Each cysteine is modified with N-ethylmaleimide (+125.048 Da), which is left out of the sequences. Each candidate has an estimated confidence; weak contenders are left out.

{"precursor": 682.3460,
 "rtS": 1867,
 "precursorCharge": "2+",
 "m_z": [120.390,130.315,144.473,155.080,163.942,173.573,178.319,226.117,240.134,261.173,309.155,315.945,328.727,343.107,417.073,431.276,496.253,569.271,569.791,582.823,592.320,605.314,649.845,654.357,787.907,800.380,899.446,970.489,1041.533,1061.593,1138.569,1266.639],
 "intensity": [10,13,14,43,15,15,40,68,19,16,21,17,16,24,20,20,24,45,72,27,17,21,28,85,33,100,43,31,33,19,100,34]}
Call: PGAPAAVGAYSSSTK
Assignment confidence: 0.99
Also possible: none
Mods: none
Formula: C59H94N16O21
Precursor mass error: -0.4 ppm
Share of listed intensity explained: 52%
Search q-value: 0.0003
Protein's organism: Rhodotorula toruloides
Observed mass: 1362.677 Da
Residues whose order the peaks leave open: G8-K15
Fragment ions: y_8 at 800.380 | y_9 at 899.446 | y_10 at 970.489 | y_11 at 1041.533 | y_12 at 1138.569 | y_12^2 at 569.791 | y_13^2 at 605.314 | y_14 at 1266.639 | b_2 at 155.080 | b_3 at 226.117 | int. APA at 240.134

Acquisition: Organisms in this study: Yarrowia lipolytica and Rhodotorula toruloides. The sample: strain: IFO0880; material: cells; method: label-free data-dependent acquisition, Orbitrap Fusion Lumos. Cleavage enzyme: trypsin. Fragmentation: HCD.